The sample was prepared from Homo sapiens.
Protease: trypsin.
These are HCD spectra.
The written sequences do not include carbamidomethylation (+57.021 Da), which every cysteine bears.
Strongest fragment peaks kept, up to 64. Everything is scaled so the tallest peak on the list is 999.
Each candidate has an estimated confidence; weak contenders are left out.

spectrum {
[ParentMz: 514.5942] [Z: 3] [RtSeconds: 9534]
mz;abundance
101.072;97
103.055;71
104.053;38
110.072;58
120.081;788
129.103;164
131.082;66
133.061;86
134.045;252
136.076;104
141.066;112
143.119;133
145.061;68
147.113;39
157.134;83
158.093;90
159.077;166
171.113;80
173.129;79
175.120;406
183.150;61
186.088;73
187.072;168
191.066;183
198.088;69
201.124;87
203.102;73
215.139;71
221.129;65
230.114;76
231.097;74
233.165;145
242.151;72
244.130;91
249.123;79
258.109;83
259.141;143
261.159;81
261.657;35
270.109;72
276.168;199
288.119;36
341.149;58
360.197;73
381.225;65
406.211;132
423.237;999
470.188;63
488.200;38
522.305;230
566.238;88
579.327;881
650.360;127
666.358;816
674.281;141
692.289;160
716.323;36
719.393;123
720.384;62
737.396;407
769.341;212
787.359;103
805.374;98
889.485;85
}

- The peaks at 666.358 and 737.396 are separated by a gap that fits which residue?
  A residue mass of 71.037, that of alanine (A), matches the observed gap of 71.038.

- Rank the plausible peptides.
  - AN(+0.98)ATEFGLASGVFTR	99%

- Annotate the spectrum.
  y3: 423.237
y5: 579.327
y6: 666.358
Imm-F: 120.081
y7: 737.396
y1: 175.120
y4: 522.305
y2: 276.168
b2: 187.072
a2: 159.077
b7: 692.289
y2-NH3: 259.141
b7-H2O: 674.281
int GL-CO: 143.119
y3-NH3: 406.211
y7-H2O: 719.393
b8-H2O: 787.359
b8: 805.374
int SGV: 244.130
y1-NH3: 158.093
y9-H2O: 889.485
b3: 258.109
int GL: 171.113
int FT: 249.123
a3: 230.114
int TE: 231.097
y7-H2O++: 360.197
int TE-CO: 203.102
int GLA: 242.151
int N(+0.98)AT-H2O: 270.109
int SG: 145.061
int FT-CO: 221.129
b5-H2O: 470.188
b4-H2O: 341.149
b5: 488.200
int N(+0.98)AT: 288.119
y4++: 261.657

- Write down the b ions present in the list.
  b2, b3, b5, b7 and b8.